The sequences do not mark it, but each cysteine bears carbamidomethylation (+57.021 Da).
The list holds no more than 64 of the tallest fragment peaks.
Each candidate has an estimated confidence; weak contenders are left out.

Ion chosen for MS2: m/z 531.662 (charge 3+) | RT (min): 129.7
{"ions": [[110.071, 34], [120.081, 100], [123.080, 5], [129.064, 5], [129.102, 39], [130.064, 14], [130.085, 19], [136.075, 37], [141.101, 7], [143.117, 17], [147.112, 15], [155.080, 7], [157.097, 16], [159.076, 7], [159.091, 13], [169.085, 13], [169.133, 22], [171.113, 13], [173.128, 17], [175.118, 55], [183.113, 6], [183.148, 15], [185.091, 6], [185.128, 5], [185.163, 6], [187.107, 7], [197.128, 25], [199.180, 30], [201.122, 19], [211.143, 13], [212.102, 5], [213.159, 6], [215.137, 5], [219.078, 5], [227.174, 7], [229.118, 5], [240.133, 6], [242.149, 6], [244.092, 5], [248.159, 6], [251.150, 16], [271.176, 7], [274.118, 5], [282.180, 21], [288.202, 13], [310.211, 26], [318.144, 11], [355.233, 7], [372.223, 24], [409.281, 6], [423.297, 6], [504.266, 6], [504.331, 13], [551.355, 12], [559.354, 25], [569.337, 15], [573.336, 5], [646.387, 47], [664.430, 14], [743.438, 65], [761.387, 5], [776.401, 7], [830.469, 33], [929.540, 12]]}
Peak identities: 743.438 y7, 175.118 y1, 646.387 y6, 830.469 y8, 199.180 a2, 310.211 int(PVI), 559.354 y5, 372.223 y7^2, 664.430 b6, 288.202 y2, 551.355 b5, 929.540 y9, 227.174 b2, 271.176 y2-NH3, 355.233 b3, 409.281 int(PVIV)
Ranked matches:
* LLQPVIVSPSGTILR - 99%
Calculated monoisotopic mass: 1591.9661 Da | Bond coverage: 10 of 14 | Protein's organism: Mus musculus

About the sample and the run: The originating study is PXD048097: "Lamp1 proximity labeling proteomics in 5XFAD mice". Sampled organism(s): Mus musculus. Conditions of this sample: treatment: proximity labeling with Lamp1 bait. The digestion used trypsin. The instrument in this experiment was Q Exactive; ions were fragmented by HCD.